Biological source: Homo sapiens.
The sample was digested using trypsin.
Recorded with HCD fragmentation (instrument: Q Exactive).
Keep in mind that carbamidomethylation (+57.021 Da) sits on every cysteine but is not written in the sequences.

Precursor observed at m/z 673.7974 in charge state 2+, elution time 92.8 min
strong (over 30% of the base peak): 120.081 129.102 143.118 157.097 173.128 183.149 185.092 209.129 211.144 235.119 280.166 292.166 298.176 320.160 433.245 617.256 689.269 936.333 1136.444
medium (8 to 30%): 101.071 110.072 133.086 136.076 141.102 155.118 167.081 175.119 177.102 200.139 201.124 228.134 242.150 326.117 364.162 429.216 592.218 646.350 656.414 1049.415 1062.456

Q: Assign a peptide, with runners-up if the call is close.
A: LPSISCPHECF (99%)

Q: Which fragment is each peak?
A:
y_2 326.117
y_4 592.218
y_5 689.269
y_7 936.333
y_8 1049.415
y_9 1136.444
y_10^2+ 617.256
b_2 211.144
b_3 298.176
b_3-H2O 280.166
a_2 183.149
PHE internal 364.162
immonium H 110.072
immonium F 120.081

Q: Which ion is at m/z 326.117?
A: That peak, m/z 326.117, is y_2: the last 2 residues (CF), charge 1+.

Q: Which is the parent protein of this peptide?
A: Ly6/PLAUR domain-containing protein 5 (LYPD5, Q6UWN5), residues 46 to 56.